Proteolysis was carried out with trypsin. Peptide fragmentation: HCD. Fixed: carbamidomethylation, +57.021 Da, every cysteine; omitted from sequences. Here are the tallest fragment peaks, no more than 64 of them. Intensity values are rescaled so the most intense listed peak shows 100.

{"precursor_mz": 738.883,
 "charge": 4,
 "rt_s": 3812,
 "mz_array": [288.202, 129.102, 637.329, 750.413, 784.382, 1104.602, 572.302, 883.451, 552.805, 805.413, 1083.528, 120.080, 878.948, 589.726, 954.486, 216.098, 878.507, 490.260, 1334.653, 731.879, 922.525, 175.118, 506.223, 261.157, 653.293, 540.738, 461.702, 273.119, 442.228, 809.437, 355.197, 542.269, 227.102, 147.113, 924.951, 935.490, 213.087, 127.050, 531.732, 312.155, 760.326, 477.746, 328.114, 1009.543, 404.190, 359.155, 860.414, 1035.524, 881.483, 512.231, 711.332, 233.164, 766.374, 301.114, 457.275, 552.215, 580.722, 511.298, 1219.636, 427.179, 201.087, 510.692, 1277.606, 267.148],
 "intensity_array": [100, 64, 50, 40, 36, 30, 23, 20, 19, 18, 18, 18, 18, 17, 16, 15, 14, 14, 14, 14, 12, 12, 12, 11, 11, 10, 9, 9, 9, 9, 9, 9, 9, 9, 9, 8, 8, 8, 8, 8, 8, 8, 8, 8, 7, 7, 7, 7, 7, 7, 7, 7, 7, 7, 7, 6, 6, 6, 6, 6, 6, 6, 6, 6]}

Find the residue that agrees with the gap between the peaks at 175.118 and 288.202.
The residue matching the gap of 113.084 is leucine or isoleucine (L/I), residue mass 113.084.

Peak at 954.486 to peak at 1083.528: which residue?
The residue matching the gap of 129.042 is glutamate (E), residue mass 129.043.

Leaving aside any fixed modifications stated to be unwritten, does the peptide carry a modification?
No, nothing to report.

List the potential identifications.
AGSLKDPDVAELFFKDDPEKLFSDLR
Assignment confidence: almost certain
Not ruled out: none in contention

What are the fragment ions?
y2 288.202, y5 637.329, y6 750.413, b8 784.382, y9 1104.602, b6 572.302, b9 883.451, y9²⁺ 552.805, y13²⁺ 805.413, b11 1083.528, immonium F 120.080, y14²⁺ 878.948, b10 954.486, b3 216.098, y7 878.507, y4 490.260, y11 1334.653, y12²⁺ 731.879, y1 175.118, internal FKDD 506.223, internal LF 261.157, b9²⁺ 442.228, internal PEK 355.197, b11²⁺ 542.269, internal PE 227.102, b17²⁺ 924.951, y15²⁺ 935.490, internal DP 213.087, internal PDV 312.155, b10²⁺ 477.746, internal DPD 328.114, internal KDD 359.155, y17²⁺ 1035.524, internal PDVAE 512.231, internal LF-CO 233.164, b8-H2O 766.374, b5 457.275, y10 1219.636, internal DPDV 427.179, internal AE 201.087

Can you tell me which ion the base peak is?
The signal at m/z 288.202 corresponds to y2, namely the last 2 residues (LR), charge 1+.

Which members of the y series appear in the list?
y1, y2, y4, y5, y6, y7, y9, y10, y11, y12, y13, y14, y15 and y17.

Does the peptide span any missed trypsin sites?
The missed-cleavage count is 3, with no cut after K5, K15 and K20.